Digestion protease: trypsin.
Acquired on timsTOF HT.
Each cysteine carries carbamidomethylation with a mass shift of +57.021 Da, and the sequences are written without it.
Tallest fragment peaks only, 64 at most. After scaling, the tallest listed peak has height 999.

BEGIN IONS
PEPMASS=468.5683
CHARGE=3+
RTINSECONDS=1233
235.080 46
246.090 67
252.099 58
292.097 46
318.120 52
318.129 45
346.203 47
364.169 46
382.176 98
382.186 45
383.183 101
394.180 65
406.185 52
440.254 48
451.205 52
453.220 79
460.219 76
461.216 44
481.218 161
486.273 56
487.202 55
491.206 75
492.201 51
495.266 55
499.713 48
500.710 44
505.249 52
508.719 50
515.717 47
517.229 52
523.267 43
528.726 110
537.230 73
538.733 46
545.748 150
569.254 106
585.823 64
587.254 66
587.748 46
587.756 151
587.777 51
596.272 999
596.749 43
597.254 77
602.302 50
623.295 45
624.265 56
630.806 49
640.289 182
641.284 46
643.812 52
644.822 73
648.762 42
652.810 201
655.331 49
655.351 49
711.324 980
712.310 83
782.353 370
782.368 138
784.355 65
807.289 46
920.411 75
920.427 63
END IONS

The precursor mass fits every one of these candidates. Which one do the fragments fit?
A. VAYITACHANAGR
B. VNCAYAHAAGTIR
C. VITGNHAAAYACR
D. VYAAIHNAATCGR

C

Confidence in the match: very high
Fragment matches:
- 318.120: y2-NH3+
- 364.169: y10+++
- 406.185: y3+
- 460.219: y8++
- 508.719: y9-NH3++
- 517.229: y9++
- 537.230: y10-NH3++
- 545.748: y10++
- 569.254: y4+
- 587.254: y11-H2O++
- 587.756: y11-NH3++
- 596.272: y11++
- 640.289: y5+
- 643.812: y12-H2O++
- 652.810: y12++
- 711.324: y6+
- 782.368: y7+